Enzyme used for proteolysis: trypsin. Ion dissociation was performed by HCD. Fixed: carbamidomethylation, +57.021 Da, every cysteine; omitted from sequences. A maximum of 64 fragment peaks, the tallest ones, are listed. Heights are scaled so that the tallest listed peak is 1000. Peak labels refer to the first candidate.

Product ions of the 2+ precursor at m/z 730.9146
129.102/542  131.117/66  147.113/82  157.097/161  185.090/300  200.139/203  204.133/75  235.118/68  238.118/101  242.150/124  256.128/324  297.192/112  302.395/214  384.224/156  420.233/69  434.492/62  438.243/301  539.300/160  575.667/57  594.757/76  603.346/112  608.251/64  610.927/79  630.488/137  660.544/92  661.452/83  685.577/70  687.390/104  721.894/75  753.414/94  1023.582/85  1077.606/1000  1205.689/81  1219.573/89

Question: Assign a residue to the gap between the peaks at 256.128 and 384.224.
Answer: The gap amounts to 128.096; the matching residue is lysine (K) at residue mass 128.095.

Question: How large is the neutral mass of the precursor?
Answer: Neutral mass: 1459.815 Da; formula: (m/z − 1.00728) × 2.

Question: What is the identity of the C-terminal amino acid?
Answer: Lysine, i.e. K.

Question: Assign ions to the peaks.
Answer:
  147.113 y1
  204.133 y2
  438.243 y4
  539.300 y5
  753.414 y7
  1077.606 y10
  1205.689 y11
  603.346 y11++
  687.390 y13++
  185.090 b2
  256.128 b3
  384.224 b4
  1023.582 b10
  129.102 y1-H2O
  420.233 y4-H2O
  238.118 b3-H2O
  157.097 a2
  721.894 precursor-H2O++
  200.139 int. AK
  235.118 int. PH
  297.192 int. PAK

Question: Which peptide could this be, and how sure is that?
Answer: SPAKPVQTITPHGK - almost certain